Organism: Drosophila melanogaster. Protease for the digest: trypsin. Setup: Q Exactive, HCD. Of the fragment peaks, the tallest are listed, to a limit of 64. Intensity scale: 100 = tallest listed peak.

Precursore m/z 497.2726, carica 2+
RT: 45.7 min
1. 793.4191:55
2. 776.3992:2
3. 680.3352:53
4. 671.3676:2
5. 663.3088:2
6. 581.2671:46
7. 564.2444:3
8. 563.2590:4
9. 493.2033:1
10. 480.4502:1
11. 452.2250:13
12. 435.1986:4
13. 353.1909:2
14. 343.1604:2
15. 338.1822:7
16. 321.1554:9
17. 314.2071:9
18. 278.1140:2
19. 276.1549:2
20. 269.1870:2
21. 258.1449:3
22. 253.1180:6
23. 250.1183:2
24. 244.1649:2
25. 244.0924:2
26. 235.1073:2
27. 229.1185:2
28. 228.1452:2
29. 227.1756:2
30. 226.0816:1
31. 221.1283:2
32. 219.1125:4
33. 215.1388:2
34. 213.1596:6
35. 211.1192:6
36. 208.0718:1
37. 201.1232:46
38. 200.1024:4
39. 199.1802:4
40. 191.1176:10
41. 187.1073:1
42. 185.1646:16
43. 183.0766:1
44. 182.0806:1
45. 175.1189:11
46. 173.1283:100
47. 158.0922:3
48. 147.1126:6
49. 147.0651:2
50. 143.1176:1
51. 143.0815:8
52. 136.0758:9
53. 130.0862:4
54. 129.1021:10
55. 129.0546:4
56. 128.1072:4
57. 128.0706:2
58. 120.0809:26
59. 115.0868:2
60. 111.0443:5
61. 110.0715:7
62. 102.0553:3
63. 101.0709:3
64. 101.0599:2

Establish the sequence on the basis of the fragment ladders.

The neutral mass of the precursor (m/z 497.2726, 2+) is 992.531 Da.

Series: y; read from: C-terminus; start: water plus a proton (19.018):
y1 175.1189: +156.1011 = R
y2 338.1822: +163.0633 = Y
y3 452.2250: +114.0428 = N
y4 581.2671: +129.0421 = E
y5 680.3352: +99.0681 = V
y6 793.4191: +113.0839 = L/I
From the end of the y ladder to the whole peptide (MH+): 200.12 = a gap that may be L/I + S, or T + V (this step gives no order)

b ions in order from the N-terminus, measured from a proton (1.007):
b2 201.1232: +200.1159 = a gap that may be L/I + S, or T + V (this step gives no order)
b3 314.2071: +113.0839 = L/I

That gives (200.1159 Da)LVENYR; these steps do not settle the rest. L = Leu or Ile.

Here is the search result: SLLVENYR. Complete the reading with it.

200.1159: SL, 200.116 by calculation
Its calculated mass is 992.529 Da, and the precursor gives 992.531.

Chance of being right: 0.99
Explained peaks: y(1) 175.1189, y(2) 338.1822, y(3) 452.2250, y(4) 581.2671, y(5) 680.3352, y(6) 793.4191, b(2) 201.1232, b(3) 314.2071, y(1)-NH3 158.0922, y(2)-NH3 321.1554, y(3)-NH3 435.1986, y(4)-H2O 563.2590, y(4)-NH3 564.2444, y(5)-NH3 663.3088, y(6)-NH3 776.3992, a(2) 173.1283, int. LV-CO 185.1646, int. LL-CO 199.1802, int. LV 213.1596, int. EN-H2O 226.0816, int. LL 227.1756, int. VE 229.1185, int. EN 244.0924, int. NY-CO 250.1183, int. NY 278.1140, int. VEN 343.1604, immonium E 102.0553, immonium Y 136.0758